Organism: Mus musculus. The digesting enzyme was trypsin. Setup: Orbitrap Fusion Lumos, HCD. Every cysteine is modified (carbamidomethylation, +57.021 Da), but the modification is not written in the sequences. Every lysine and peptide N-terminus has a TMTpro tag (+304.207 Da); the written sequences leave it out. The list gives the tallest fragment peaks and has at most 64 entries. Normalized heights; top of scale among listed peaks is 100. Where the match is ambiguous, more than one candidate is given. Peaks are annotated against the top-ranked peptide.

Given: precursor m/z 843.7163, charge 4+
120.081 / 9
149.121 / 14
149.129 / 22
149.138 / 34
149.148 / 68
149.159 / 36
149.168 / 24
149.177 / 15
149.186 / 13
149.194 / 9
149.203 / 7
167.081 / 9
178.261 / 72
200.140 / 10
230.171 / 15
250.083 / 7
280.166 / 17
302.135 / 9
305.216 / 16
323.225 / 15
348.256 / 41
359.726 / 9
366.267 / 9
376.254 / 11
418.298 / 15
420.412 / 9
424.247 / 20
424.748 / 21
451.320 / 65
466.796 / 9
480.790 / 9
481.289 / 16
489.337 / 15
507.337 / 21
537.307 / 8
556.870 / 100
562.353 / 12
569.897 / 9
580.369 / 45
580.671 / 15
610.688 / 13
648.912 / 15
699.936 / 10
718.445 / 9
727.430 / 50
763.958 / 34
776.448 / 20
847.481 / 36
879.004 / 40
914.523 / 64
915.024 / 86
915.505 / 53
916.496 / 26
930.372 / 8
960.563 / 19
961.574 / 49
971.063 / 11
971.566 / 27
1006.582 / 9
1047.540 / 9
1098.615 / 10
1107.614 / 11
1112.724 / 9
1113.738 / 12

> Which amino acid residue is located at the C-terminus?
Lysine (K).

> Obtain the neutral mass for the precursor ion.
Applying (m/z − 1.00728) × 4 yields 3370.836 Da.

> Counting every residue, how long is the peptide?
The peptide has 22 residues.

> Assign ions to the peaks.
451.320 (y1 +K) | 727.430 (y3 +FE) | 418.298 (b1 +I) | 507.337 (b3 2+ +YK) | 1112.724 (b4 +V) | 556.870 (b4 2+) | 648.912 (b6 2+ +PS) | 763.958 (b8 2+ +TE) | 879.004 (b10 2+ +TE) | 914.523 (b11 2+ +A) | 971.063 (b12 2+ +L) | 1006.582 (b13 2+ +A) | 562.353 (y2-H2O) | 1098.615 (b15-NH3 2+) | 302.135 (internal TEA) | 120.081 (imm F) | 305.216 (tag ion) | 915.024 (b11 2+ isotope)

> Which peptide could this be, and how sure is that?
IYKVPSTETEALASNLMGMFEK (0.99)

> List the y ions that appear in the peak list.
y1 and y3.

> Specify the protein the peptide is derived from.
Rab GDP dissociation inhibitor alpha (Gdi1, P50396), residues 116 to 137.

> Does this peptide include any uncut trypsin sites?
Number missed: 1, directly after K3.